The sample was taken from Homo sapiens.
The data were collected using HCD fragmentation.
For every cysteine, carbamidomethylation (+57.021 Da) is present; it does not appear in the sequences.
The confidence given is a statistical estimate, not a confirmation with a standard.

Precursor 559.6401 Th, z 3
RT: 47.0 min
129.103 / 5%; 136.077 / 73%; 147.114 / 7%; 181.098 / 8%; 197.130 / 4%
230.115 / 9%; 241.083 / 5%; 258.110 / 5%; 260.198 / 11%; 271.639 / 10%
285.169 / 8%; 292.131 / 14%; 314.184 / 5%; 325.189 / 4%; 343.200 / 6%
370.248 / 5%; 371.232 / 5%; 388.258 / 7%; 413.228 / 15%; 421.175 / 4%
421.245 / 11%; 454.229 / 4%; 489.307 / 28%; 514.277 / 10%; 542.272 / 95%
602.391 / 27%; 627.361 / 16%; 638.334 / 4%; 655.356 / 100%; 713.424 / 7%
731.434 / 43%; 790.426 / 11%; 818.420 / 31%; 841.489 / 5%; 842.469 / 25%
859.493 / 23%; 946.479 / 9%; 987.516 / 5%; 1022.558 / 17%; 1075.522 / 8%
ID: [+43.0058]-KLQEIYQELTQLK, high
Mods: carbamylation on the N-terminus; Theoretical neutral mass: 1675.9145 Da; Bonds covered: 8 of 12; Precursor neutral mass: 1675.898 Da; Residues whose order the peaks leave open: K1-I5
Annotated peaks: 129.103: y1-H2O | 136.077: immonium Y | 147.114: y1 | 230.115: TQ internal | 258.110: QE internal | 260.198: y2 | 292.131: YQ internal | 325.189: LTQ-H2O internal | 343.200: LTQ internal | 370.248: y3-H2O | 371.232: y3-NH3 | 388.258: y3 | 421.175: YQE internal | 421.245: y7-H2O++ | 489.307: y4 | 602.391: y5 | 713.424: y6-H2O | 731.434: y6 | 841.489: y7-H2O | 842.469: y7-NH3 | 859.493: y7 | 1022.558: y8